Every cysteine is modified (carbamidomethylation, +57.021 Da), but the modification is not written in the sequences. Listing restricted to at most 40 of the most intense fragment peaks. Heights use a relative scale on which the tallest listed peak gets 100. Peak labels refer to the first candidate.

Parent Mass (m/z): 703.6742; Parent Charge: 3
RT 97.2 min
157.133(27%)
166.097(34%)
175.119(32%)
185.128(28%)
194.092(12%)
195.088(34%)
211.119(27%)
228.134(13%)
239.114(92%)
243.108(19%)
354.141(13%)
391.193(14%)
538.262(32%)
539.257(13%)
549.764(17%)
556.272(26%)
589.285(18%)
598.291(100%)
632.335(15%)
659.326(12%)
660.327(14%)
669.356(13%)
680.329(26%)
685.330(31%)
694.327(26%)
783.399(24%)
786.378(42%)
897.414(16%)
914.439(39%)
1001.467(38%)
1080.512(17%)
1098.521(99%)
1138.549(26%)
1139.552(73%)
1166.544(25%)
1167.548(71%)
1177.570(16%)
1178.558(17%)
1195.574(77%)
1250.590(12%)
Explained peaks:
y1: 175.119
y3: 391.193
y4: 538.262
y5: 685.330
y6: 786.378
y8: 1001.467
y9: 1098.521
y9++: 549.764
y10++: 598.291
b2: 185.128
b6: 556.272
b7: 669.356
b8: 783.399
b9: 914.439
b12: 1195.574
y9-H2O: 1080.512
y10-H2O++: 589.285
b9-NH3: 897.414
b12-H2O: 1177.570
b12-NH3: 1178.558
a2: 157.133
internal-IN: 228.134
internal-GGQ: 243.108
Candidate: LAEGGQINMPPSQTFFSER
Confidence: confident
Formula: C92H141N25O30S
Theoretical neutral mass: 2107.9997 Da
Precursor mass error: +0.5 ppm
Cleavages seen: 13 of 18
Source protein: PhnB-like domain-containing protein (Rmet_5925, Q1LAP2)
Residues: 104-122
Organism: Cupriavidus metallidurans

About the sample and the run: The origin of the sample is Cupriavidus metallidurans CH34. Sample conditions: medium: Tris-buffered mineral salt medium with sodium gluconate. Proteolytic enzyme: trypsin. Instrument: Orbitrap Exploris 480; fragmentation: HCD.